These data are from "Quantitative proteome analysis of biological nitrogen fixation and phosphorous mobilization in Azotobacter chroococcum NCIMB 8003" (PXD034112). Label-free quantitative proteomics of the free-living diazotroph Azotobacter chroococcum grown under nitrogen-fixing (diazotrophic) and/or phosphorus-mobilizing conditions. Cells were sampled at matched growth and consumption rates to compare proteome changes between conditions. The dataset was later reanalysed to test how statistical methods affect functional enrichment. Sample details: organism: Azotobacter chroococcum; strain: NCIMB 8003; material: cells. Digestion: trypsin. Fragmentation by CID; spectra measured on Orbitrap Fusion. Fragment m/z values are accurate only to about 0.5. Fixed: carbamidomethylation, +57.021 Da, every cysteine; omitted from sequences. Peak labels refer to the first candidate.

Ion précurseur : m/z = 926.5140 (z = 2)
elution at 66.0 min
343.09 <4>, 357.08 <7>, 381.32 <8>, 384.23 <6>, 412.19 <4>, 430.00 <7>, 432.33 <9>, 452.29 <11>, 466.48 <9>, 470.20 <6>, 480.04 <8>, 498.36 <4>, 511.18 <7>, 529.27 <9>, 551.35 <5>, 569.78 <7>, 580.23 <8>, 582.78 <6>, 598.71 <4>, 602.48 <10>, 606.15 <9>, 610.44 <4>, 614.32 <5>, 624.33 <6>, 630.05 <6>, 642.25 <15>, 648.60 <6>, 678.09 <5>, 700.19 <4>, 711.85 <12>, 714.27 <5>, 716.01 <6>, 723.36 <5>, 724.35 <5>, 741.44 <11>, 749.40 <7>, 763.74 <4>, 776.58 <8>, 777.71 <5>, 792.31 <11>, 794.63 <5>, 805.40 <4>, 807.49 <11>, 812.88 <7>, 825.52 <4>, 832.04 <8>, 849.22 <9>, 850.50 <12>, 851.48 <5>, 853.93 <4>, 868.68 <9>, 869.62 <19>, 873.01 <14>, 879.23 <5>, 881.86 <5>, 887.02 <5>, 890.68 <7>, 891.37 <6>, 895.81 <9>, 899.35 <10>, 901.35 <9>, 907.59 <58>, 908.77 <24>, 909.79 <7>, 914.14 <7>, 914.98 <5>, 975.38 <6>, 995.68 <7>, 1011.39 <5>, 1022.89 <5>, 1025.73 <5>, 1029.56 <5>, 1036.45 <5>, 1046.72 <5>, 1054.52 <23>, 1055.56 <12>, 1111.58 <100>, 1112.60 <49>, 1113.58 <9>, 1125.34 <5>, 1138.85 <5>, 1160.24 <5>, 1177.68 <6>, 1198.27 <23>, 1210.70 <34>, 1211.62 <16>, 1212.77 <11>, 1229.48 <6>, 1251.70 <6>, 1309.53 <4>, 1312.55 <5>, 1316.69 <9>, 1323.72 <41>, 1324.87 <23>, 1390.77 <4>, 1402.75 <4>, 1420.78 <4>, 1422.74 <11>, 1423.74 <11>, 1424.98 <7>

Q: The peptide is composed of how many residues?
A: Its length is 18 residues.

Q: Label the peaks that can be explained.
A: 432.33 -> y3 +KER | 602.48 -> y5 +AV | 749.40 -> y6 +F | 850.50 -> y7 +T | 907.59 -> y8 +G | 1054.52 -> y9 +F | 1111.58 -> y10 +G | 1210.70 -> y11 +V | 606.15 -> y11 2+ | 1323.72 -> y12 +L | 1422.74 -> y13 +V | 711.85 -> y13 2+ | 529.27 -> b6 | 642.25 -> b7 +L | 741.44 -> b8 +V | 1420.78 -> b15 | 412.19 -> b5-H2O | 511.18 -> b6-H2O | 624.33 -> b7-H2O | 723.36 -> b8-H2O | 1402.75 -> b15-H2O | 614.32 -> a7 | 851.48 -> y7 M+1 | 908.77 -> y8 M+1 | 1055.56 -> y9 M+1 | 1112.60 -> y10 M+1 | 1211.62 -> y11 M+1 | 1324.87 -> y12 M+1 | 1423.74 -> y13 M+1

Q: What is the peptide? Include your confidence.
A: AGDSVVLVGFGTFAVKER (secure, 99%)